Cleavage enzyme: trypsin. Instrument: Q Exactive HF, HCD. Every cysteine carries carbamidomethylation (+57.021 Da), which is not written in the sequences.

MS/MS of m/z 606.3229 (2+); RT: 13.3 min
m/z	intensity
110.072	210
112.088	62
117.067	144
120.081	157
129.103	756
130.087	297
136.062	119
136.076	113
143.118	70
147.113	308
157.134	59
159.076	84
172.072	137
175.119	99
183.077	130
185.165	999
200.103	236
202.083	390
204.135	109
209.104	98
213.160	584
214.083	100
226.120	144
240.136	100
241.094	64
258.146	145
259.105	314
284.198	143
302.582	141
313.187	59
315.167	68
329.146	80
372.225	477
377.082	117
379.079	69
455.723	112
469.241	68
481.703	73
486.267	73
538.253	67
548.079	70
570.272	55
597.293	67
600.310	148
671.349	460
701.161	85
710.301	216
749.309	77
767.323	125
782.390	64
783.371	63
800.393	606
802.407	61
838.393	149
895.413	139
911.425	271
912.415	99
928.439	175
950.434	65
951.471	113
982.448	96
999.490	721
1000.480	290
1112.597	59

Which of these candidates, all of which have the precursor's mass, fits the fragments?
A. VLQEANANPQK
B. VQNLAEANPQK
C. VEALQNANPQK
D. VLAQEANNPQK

It is D, VLAQEANNPQK.

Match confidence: confident
Identified fragments:
ion	m/z
a2	185.17
y1-H2O	129.10
y9	999.49
y7	800.39
b2	213.16
y3	372.23
y6	671.35
y1	147.11
y1-NH3	130.09
y8-NH3	911.43
internal-AQ	200.10
y5	600.31
y2-NH3	258.15
internal-PQ	226.12
b3	284.20
y8-H2O 2+	455.72
internal-AQE	329.15
y4	486.27
y4-NH3	469.24
y7-NH3	783.37
internal-LAQ	313.19